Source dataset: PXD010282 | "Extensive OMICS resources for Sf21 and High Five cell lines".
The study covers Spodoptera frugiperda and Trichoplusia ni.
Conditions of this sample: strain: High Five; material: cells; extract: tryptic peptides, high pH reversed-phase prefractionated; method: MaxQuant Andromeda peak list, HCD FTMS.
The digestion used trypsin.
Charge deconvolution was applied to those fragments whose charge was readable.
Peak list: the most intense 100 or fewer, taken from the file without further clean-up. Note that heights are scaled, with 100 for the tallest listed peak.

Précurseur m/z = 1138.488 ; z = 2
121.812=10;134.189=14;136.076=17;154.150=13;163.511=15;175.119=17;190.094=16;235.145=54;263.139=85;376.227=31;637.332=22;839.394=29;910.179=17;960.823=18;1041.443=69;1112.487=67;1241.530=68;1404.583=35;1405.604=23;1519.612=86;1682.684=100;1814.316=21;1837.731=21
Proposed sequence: VYIAM[+15.9949]YDYEASDSDEVSFR
Confidence: confident, 99%
Other possibilities: nothing close
Chemical formula: C100H142N22O37S
Calculated monoisotopic mass: 2274.9627 Da
Bonds covered: 11 of 18
Source protein: LIM and SH3 domain protein Lasp (LOC113500321, A0A7E5W8R7)
Residues: 366-384
Protein's organism: Trichoplusia ni
Neutral mass: 2274.961 Da
Explained peaks: 175.12 = y1+; 637.33 = y5+; 839.39 = y7+; 1041.44 = y9+; 1112.49 = y10+; 1241.53 = y11+; 1404.58 = y12+; 1519.61 = y13+; 1682.68 = y14+; 263.14 = b2+; 376.23 = b3+; 235.15 = a2+; 136.08 = immonium Y